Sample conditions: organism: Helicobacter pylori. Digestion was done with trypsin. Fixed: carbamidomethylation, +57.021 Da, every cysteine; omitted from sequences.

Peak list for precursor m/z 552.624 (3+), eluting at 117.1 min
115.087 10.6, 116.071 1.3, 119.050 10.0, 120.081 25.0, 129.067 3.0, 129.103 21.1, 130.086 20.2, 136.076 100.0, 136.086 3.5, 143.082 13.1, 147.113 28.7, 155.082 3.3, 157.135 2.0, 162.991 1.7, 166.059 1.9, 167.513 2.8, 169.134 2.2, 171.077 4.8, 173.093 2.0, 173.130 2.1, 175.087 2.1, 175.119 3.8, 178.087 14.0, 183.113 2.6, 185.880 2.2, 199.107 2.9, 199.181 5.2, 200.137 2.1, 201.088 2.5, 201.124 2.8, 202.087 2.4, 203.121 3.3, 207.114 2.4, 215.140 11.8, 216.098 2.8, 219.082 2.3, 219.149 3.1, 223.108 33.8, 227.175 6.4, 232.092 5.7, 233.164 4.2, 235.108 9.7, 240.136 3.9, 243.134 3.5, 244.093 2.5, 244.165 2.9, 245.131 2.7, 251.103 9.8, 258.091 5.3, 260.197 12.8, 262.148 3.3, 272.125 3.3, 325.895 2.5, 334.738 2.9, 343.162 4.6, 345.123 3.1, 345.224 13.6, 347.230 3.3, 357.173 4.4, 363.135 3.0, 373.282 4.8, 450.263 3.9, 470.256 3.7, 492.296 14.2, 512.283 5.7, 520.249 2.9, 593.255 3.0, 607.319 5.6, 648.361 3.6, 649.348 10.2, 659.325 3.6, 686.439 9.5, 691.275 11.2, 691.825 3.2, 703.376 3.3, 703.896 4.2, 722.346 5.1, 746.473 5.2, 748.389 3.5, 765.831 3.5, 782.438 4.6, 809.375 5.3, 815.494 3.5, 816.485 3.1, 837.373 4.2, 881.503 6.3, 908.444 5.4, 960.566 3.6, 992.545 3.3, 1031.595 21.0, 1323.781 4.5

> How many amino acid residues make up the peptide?
The peptide has 15 residues.

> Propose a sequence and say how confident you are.
- YSGSMVADVHHVLIK	high

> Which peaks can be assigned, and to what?
136.076 = imm Y; 223.108 = a2; 147.113 = y1; 129.103 = y1-H2O; 1031.595 = y9; 130.086 = y1-NH3; 260.197 = y2; 251.103 = b2; 232.092 = int SGS; 746.473 = y6; 373.282 = y3; 960.566 = y8; 703.376 = y13++; 363.135 = int SGSM

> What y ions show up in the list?
y1, y2, y3, y6, y8, y9 and y13.

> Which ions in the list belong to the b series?
b2.

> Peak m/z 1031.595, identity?
The ion observed at m/z 1031.595 is y9. It represents the last 9 residues (ADVHHVLIK), charge 1+.